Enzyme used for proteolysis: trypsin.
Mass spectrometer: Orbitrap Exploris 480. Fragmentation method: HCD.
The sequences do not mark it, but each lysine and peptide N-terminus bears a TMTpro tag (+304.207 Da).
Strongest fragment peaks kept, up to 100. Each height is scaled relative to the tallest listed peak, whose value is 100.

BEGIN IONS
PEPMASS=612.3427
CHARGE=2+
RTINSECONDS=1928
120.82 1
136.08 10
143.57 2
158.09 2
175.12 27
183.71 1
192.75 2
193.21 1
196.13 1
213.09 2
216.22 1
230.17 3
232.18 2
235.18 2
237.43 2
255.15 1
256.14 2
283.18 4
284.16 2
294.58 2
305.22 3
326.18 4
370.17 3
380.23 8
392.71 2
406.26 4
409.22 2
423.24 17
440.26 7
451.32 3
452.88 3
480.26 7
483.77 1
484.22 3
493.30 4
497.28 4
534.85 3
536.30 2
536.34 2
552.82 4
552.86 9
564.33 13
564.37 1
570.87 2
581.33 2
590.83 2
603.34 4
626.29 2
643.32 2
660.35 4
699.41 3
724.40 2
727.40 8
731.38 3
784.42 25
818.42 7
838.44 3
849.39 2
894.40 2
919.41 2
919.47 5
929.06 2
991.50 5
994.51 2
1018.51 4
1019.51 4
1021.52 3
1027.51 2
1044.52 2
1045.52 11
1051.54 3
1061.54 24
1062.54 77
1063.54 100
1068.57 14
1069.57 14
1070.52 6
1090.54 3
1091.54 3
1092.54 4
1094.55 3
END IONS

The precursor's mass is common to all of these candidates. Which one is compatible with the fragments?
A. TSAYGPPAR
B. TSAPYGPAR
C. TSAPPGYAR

Pick A, TSAYGPPAR.

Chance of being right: 99%
Annotation: 136.08: Y immonium; 158.09: y1-NH3; 175.12: y1; 305.22: cleaved tag; 326.18: y3-NH3; 406.26: b1; 423.24: y4-NH3; 440.26: y4; 480.26: y5-NH3; 493.30: b2; 497.28: y5; 536.34: a3; 564.33: b3; 603.34: precursor-H2O++; 643.32: y6-NH3; 660.35: y6; 699.41: a4; 727.40: b4; 731.38: y7; 784.42: b5; 818.42: y8